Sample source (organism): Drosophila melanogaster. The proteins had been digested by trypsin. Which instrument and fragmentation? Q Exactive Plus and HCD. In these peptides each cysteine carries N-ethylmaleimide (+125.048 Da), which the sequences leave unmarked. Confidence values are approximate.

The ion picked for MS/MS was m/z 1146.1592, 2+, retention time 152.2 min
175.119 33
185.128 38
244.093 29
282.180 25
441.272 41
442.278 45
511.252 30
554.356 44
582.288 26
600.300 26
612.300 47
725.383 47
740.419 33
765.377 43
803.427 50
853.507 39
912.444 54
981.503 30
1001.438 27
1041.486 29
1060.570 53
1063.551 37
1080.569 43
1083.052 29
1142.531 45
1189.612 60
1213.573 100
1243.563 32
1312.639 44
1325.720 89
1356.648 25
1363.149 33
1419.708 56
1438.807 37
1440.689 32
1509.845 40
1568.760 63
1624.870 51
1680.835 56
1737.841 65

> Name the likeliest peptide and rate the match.
IVIDLIDAIK(+8.01)EGSINYELVR(+10.01) 0.99

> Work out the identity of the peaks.
* 1325.72 = y11
* 1189.61 = y10
* 1060.57 = y9
* 1624.87 = y14
* 803.43 = y6
* 554.36 = b5
* 441.27 = b4
* 1509.85 = y13
* 853.51 = b8
* 185.13 = y1
* 1438.81 = y12

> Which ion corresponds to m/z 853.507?
At m/z 853.507: b8, corresponding to the first 8 residues (IVIDLIDA), charge 1+.

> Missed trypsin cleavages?
No site was missed.

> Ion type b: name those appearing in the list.
b4, b5 and b8.